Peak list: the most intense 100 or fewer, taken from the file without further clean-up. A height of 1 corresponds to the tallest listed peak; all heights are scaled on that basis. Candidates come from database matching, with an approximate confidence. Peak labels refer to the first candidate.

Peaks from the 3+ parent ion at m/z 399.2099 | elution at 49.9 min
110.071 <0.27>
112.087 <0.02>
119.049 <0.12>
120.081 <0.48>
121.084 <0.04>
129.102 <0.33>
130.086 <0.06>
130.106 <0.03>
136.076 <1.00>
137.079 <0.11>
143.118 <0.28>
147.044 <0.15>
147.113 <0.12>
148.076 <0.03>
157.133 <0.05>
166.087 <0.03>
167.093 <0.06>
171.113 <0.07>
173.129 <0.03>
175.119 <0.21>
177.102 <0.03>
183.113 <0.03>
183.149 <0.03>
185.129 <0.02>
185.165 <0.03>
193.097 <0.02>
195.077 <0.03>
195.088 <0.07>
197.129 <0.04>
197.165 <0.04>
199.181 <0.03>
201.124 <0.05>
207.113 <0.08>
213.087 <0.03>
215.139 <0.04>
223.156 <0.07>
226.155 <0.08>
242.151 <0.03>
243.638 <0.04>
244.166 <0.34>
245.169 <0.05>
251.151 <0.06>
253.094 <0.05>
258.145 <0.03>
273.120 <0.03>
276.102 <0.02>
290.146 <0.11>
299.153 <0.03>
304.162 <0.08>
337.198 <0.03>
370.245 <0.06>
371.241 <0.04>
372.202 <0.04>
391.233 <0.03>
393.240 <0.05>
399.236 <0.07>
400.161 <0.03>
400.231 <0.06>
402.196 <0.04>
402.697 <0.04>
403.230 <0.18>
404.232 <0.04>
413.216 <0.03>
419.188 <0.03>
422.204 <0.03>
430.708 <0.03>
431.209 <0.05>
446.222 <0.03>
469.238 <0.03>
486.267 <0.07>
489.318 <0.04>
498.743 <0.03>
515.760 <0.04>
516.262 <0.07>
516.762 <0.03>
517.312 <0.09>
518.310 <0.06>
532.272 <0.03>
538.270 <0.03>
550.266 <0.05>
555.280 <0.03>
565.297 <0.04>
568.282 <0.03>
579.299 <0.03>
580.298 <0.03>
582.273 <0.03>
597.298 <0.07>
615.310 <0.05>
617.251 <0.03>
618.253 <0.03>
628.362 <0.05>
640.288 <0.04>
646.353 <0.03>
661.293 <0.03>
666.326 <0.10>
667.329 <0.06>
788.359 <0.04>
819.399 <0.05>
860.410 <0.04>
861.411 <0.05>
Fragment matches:
175.12: y1
290.15: y2
403.23: y3
550.27: y4
370.25: b4
517.31: b5
646.35: b6
273.12: y2-NH3
486.27: y4-CH4SO
615.31: y5-CH4SO
661.29: y5-H2O
819.40: y7-CH4SO
489.32: a5
112.09: imm(R-NH3)
120.08: imm(F)
121.08: imm(F) isotope
404.23: y3 isotope
Call: KLAGFEM[Oxidation]IDR, 0.99
Monoisotopic mass: 1194.6067 Da | Mass error: +1.0 ppm | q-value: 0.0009 | Precursor neutral mass: 1194.608 Da | Residues the ladder does not order: K1-G4

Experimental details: Peptides were generated by digestion with trypsin. Run on Orbitrap Exploris 480, fragmented with HCD.